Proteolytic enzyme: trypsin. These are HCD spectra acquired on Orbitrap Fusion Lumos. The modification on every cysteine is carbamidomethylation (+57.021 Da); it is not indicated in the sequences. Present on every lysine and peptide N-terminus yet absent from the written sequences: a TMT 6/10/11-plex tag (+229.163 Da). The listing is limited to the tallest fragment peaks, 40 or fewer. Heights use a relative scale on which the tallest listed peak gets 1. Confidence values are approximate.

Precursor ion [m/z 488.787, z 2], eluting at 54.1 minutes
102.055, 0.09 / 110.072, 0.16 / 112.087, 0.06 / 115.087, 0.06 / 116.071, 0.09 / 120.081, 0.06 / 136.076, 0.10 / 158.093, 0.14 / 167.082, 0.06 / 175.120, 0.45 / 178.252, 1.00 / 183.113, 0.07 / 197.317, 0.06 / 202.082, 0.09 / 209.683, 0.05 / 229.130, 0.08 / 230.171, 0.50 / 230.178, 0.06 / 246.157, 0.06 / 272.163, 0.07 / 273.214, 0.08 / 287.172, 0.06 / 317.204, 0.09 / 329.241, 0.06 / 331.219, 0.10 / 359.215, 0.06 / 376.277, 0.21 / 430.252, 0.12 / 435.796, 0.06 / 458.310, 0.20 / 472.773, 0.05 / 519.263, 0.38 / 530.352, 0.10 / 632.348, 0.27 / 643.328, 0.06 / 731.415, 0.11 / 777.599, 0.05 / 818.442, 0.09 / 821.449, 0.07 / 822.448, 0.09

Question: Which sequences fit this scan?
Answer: SSDLVAR (0.98)

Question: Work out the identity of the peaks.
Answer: 112.087: imm(R-NH3), 158.093: y1-NH3, 175.120: y1, 229.130: y2-NH3, 230.171: tag ion, 246.157: y2, 287.172: y5++, 317.204: b1, 458.310: y4, 519.263: b3, 632.348: b4, 731.415: b5

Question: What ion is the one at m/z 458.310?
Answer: The ion observed at m/z 458.310 is y4. It represents the last 4 residues (LVAR), charge 1+.

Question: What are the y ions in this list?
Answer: y1, y2, y4 and y5.